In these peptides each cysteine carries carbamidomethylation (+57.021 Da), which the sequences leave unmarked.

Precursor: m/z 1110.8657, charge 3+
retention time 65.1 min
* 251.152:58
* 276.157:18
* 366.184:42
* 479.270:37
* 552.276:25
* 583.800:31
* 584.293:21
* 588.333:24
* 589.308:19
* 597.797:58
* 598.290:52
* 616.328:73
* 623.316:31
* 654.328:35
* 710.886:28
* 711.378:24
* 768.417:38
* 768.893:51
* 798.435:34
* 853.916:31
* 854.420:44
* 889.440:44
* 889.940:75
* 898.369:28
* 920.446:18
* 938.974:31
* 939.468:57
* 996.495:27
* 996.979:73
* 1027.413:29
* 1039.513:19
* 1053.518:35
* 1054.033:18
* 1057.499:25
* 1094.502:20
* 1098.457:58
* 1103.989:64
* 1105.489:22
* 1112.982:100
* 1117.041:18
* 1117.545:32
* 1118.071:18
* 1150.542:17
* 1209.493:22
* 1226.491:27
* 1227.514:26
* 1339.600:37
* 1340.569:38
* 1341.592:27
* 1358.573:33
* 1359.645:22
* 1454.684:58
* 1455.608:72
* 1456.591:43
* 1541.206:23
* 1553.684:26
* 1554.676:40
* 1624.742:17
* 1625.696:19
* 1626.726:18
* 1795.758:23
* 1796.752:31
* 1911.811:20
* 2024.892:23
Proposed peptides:
- HIDIHPENTHILDGNAVDLQAECDAFEEK - 0.99
Formula: C142H216N40O51S; Precursor error: +14.8 ppm; Share of listed intensity explained: 55%; Bonds covered: 20 of 28; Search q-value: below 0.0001; Observed mass: 3329.575 Da
Fragment assignments: 251.152: b2, 276.157: y2, 366.184: b3, 479.270: b4, 552.276: y4, 588.333: a5, 597.797: b10^2, 616.328: b5, 623.316: y5, 654.328: b11^2, 710.886: b12^2, 853.916: b15^2, 854.420: b15^2 13C, 889.440: b16^2, 889.940: b16^2 13C, 898.369: y7, 938.974: b17^2, 939.468: b17^2 13C, 996.495: b18^2, 1027.413: y8, 1039.513: b9-18, 1057.499: b9, 1098.457: y9, 1117.041: b20^2, 1117.545: b20^2 13C, 1209.493: y10-17, 1226.491: y10, 1339.600: y11, 1454.684: b26-18^2, 1553.684: y13, 1554.676: y13 13C, 1624.742: y14, 1795.758: y16, 1796.752: y16 13C

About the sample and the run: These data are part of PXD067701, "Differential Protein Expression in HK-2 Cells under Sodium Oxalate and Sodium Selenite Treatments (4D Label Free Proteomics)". This one is from Homo sapiens. The sample: strain: HK-2; material: cells. Enzyme: trypsin. Spectra from Q Exactive, fragmentation method HCD.